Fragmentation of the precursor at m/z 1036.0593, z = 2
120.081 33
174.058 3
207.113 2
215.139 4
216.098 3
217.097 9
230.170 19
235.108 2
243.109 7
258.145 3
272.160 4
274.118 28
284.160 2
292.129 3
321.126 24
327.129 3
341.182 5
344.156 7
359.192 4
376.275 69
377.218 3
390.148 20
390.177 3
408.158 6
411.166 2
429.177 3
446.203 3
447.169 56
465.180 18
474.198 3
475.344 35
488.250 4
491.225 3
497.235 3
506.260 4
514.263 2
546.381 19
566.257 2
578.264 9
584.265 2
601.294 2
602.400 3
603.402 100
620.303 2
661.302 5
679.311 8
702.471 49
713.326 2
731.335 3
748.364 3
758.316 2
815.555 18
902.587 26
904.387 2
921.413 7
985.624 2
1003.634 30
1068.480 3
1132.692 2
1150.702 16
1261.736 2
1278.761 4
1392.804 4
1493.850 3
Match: (ac)-MFSGLTNQFTSLVGAVK(tmt) - almost certain
Modifications: acetylation on the N-terminus and a TMT 6/10/11-plex tag on K17; Matched intensity: 92%; Bonds covered: 16 of 16; Protein: Synapse-associated protein of 47 kDa (Sap47, Q960T2); Position in protein: 1-17; Precursor neutral mass: 2070.104 Da
Annotated peaks: 376.275 y1; 475.344 y2; 546.381 y3; 603.402 y4; 702.471 y5; 815.555 y6; 902.587 y7; 1003.634 y8; 1150.702 y9; 1278.761 y10; 1392.804 y11; 1493.850 y12; 174.058 b1; 321.126 b2; 408.158 b3; 465.180 b4; 578.264 b5; 679.311 b6; 921.413 b8; 1068.480 b9; 985.624 y8-H2O; 1132.692 y9-H2O; 1261.736 y10-NH3; 390.148 b3-H2O; 447.169 b4-H2O; 661.302 b6-H2O; 904.387 b8-NH3; 207.113 int. FS-CO; 215.139 int. LT; 216.098 int. TN; 217.097 int. FS-H2O; 235.108 int. FS; 243.109 int. NQ; 258.145 int. SGL; 272.160 int. GLT; 274.118 int. FSG-H2O; 292.129 int. FSG; 344.156 int. TNQ; 359.192 int. SGLT; 390.177 int. NQF; 491.225 int. TNQF; 120.081 immonium F; 230.170 tag ion

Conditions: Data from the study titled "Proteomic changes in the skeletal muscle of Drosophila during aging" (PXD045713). The biological source of the sample is Drosophila melanogaster. Thoraces (50 per sample) homogenised in 8 M urea, LysC/trypsin digestion, TMT 10-plex labelling, pooled, basic pH reverse-phase fractionation, acidic pH C18 nanoLC-MS/MS on Orbitrap Fusion, data-dependent HCD. Conditions of this sample: run type: fraction series; strain: w1118; material: thorax (skeletal muscle), male; mixed conditions: age 1 week and 8 weeks; fraction: 14. The peptides result from digestion with trypsin. Precursors were fragmented using HCD; instrument: Orbitrap Fusion.